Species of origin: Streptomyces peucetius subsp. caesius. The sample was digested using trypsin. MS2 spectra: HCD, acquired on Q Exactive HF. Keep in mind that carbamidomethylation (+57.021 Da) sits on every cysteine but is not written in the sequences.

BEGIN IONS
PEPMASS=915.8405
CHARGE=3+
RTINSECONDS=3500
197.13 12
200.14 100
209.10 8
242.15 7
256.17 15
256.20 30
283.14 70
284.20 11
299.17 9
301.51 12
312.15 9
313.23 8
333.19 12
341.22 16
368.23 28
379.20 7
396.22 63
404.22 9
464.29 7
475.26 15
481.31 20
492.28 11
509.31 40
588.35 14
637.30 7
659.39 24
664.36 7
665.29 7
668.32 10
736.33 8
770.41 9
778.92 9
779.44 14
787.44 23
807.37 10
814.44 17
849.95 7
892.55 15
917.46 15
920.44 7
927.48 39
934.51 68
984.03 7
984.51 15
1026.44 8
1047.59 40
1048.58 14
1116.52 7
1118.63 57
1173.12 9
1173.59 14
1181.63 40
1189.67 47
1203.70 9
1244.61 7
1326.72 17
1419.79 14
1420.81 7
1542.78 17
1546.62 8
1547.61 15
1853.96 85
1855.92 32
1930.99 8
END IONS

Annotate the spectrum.
333.19 = y3; 404.22 = y4; 475.26 = y5; 588.35 = y6; 659.39 = y7; 787.44 = y8; 934.51 = y9; 1047.59 = y10; 1118.63 = y11; 1189.67 = y12; 1326.72 = y13; 1542.78 = y15; 1853.96 = y18; 927.48 = y18++; 984.03 = y19++; 1181.63 = y23++; 256.17 = b3; 481.31 = b5; 892.55 = b9; 1203.70 = b12; 1419.79 = b14; 778.92 = b15++; 814.44 = b16++; 849.95 = b17++; 770.41 = y8-NH3; 1173.12 = y23-NH3++; 464.29 = b5-NH3; 197.13 = int. PV; 200.14 = int. AK; 209.10 = int. HA; 242.15 = int. QI; 283.14 = int. PGQ; 299.17 = int. GQI; 312.15 = int. PVD; 313.23 = int. LAK; 396.22 = int. PGQI; 509.31 = int. PGQII; 665.29 = int. PVDSEH

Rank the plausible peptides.
ALAKPGQIIPVDSEHAALFQALAAGTR
Confidence: 99%
Alternative assignments: none close

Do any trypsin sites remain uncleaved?
No site was missed.